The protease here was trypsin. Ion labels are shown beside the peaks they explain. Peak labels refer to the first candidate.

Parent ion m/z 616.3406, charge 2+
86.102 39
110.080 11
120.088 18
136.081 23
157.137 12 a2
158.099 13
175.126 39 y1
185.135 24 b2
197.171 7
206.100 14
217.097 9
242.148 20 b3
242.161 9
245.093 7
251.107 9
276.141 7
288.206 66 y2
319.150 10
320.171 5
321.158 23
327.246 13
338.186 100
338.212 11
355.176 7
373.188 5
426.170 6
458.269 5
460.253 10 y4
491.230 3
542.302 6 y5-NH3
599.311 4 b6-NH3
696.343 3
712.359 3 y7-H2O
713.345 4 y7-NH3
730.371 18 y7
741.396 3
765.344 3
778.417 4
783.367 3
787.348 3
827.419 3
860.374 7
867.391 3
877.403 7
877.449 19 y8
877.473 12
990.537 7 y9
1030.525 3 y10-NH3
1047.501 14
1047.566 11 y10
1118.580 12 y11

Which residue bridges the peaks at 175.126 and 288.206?
That is a gap of 113.080, so it matches leucine or isoleucine (L/I) (residue mass 113.084).

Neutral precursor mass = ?
Neutral mass = 2 × (m/z − 1.00728) = 1230.667 Da.

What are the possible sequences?
IAGIFNGVGDIR (confidence 99%)